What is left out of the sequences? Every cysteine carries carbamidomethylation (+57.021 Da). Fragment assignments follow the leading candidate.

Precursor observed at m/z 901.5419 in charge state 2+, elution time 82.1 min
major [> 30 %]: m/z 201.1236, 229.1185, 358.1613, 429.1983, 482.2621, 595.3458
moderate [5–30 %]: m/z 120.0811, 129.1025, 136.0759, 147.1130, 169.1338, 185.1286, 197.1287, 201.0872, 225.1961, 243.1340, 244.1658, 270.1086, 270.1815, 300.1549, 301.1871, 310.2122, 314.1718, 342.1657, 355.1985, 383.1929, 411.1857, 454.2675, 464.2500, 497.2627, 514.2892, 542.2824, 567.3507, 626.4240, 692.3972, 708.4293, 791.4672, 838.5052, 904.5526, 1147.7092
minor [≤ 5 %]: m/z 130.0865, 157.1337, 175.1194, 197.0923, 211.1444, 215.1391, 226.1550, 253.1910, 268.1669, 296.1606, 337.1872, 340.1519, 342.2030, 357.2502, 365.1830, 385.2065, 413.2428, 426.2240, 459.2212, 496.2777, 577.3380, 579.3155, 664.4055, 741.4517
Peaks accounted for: 147.11 y1 +K | 244.17 y2 +P | 357.25 y3 +I | 626.42 y6 +GIV | 741.45 y7 +D | 838.51 y8 +P | 1147.71 y11 +PVL | 229.12 b2 +DL | 358.16 b3 +E | 429.20 b4 +A | 542.28 b5 +I | 129.10 y1-H2O | 130.09 y1-NH3 | 226.16 y2-H2O | 340.15 b3-H2O | 411.19 b4-H2O | 201.12 a2 | 514.29 a5 | 157.13 int. AI-CO | 169.13 int. PV-CO | 185.13 int. AI | 197.13 int. PV | 201.09 int. EA | 211.14 int. IP | 215.14 int. LE-CO | 243.13 int. LE | 270.11 int. PDG | 270.18 int. GIV | 296.16 int. LEA-H2O | 310.21 int. IPV | 314.17 int. LEA | 383.19 int. LPDG | 385.21 int. DGIV | 482.26 int. PDGIV | 579.32 int. PVLPDG | 595.35 int. PDGIVI
Ranking:
* DLEAIIPVLPDGIVIPK (99%)
Calculated mass: 1801.0601 Da
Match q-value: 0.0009
From protein: Citrate lyase, beta subunit (citE, Q73M77)
Protein's organism: Treponema denticola
Order taken from the database: D1-L2, P7-L9, G12-V14

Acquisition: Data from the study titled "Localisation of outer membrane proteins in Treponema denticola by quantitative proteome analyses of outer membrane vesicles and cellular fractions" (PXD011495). The sample under study is from Treponema denticola ATCC 35405. The sample: strain: ATCC 35405. Digestion protease: trypsin. Fragment spectra were generated by HCD and measured on Q Exactive.